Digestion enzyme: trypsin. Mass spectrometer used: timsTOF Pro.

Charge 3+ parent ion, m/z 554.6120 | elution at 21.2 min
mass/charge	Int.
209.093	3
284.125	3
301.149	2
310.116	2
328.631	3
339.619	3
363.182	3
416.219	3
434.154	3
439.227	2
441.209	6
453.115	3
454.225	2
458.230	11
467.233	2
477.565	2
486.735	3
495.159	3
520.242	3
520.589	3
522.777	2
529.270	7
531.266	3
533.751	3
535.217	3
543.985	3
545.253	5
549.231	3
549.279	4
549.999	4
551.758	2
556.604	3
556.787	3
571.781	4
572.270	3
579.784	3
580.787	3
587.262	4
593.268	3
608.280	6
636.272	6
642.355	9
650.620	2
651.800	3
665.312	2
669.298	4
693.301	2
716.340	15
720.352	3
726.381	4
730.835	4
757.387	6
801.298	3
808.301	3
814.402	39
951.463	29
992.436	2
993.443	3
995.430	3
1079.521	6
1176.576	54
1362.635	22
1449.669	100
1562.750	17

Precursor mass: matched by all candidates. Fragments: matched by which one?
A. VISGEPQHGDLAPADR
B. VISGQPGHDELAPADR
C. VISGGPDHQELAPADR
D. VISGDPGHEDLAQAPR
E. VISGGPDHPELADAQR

A, which is VISGEPQHGDLAPADR. In terms of matched b and y ions, the counts are 11 for A, 6 for B, 6 for C, 3 for D and 3 for E.

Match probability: 0.99
Ions assigned: y4+ (458.230) | y5+ (529.270) | y6+ (642.355) | y7+ (757.387) | y8+ (814.402) | y9+ (951.463) | y10+ (1079.521) | y11+ (1176.576) | y13+ (1362.635) | y14+ (1449.669) | y15+ (1562.750) | y4-NH3+ (441.209) | y9-H2O++ (467.233) | y11-H2O++ (579.784) | int(GEP) (284.125) | int(HGD) (310.116)